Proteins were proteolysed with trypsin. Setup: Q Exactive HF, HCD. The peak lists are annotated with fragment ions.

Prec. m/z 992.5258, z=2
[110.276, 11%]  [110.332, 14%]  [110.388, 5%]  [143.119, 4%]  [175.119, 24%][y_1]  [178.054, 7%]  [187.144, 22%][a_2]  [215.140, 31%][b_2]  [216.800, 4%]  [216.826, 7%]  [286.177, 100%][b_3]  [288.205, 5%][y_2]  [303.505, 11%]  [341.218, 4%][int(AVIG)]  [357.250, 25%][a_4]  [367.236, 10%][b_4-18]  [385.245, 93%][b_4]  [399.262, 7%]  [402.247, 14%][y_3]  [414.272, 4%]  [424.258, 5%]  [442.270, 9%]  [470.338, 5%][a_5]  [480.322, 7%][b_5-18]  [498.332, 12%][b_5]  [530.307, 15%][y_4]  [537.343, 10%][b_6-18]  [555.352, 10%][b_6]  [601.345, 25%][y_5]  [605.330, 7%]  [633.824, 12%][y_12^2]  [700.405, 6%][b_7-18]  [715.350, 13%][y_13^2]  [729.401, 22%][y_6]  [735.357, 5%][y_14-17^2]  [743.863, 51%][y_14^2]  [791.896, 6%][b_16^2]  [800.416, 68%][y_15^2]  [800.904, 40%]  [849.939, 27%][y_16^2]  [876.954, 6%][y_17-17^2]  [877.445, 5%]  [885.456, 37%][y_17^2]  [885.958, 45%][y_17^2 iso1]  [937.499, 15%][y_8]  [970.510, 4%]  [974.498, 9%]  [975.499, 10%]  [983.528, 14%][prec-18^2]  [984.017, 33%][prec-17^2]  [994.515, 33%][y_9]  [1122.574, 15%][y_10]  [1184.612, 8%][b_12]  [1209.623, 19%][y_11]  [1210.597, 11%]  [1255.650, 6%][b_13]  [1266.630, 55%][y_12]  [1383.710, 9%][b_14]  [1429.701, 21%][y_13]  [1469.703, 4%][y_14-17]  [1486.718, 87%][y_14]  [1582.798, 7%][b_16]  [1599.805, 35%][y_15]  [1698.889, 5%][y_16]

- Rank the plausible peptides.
  TIAVIGYGSQGHAQAQNLR, high, 99%

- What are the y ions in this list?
  y1, y2, y3, y4, y5, y6, y8, y9, y10, y11, y12, y13, y14, y15, y16 and y17.

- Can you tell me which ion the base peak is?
  m/z: 286.177 | Ion: b_3 | Description: the first 3 residues (TIA), charge 1+

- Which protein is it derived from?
  Ketol-acid reductoisomerase (NADP(+)) (ilvC, A0A3D9IX46, Cohnella phaseoli), residues 20 to 38 (not unique: other genes encoding it, 1).